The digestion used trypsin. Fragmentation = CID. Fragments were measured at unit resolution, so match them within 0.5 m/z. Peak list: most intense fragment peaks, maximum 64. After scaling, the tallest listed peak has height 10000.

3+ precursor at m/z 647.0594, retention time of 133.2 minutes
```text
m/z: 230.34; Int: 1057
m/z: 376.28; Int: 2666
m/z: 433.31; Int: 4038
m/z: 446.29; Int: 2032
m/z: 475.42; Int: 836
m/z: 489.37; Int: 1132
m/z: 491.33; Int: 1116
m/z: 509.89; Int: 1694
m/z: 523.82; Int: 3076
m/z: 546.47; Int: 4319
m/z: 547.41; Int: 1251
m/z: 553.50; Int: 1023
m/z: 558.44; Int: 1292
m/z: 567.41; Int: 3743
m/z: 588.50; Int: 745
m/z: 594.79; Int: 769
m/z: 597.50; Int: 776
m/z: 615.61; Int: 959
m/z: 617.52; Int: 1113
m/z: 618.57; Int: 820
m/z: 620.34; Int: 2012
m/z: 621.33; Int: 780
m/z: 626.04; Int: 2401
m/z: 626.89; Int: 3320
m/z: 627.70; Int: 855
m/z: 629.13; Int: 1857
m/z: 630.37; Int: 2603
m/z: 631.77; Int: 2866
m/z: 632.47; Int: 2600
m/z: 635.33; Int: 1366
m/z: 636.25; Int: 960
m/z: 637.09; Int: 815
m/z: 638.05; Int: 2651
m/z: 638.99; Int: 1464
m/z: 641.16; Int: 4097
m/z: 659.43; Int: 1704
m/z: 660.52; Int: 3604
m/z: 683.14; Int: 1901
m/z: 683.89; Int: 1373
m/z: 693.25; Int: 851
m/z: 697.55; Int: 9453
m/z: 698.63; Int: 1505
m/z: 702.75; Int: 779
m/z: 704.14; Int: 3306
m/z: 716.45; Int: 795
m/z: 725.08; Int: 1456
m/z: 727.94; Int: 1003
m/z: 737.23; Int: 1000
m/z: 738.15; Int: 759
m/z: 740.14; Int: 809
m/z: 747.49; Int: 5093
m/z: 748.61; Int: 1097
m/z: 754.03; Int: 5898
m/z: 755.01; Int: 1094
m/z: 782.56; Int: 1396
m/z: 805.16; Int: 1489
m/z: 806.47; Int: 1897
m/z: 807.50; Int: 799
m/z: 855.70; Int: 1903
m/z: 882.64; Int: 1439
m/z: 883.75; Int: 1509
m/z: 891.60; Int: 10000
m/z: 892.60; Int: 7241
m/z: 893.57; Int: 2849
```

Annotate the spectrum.
m/z 376.28: y1 +K[TMT6plex]
m/z 433.31: y2 +G
m/z 546.47: y3 +L
m/z 659.43: y4 +L
m/z 806.47: y5 +F
m/z 747.49: y9²⁺
m/z 805.16: y10²⁺ +D
m/z 446.29: b2 +[TMT6plex]-TD
m/z 523.82: b5²⁺ +K[TMT6plex]GW
m/z 567.41: b6²⁺ +S
m/z 697.55: b8²⁺ +FL
m/z 754.03: b9²⁺ +L
m/z 782.56: b10²⁺ +G
m/z 558.44: b6-H2O²⁺
m/z 547.41: y3 13C
m/z 807.50: y5 13C

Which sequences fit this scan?
1) [TMT6plex]-TDK[TMT6plex]GWSFLLGK[TMT6plex] [0.99]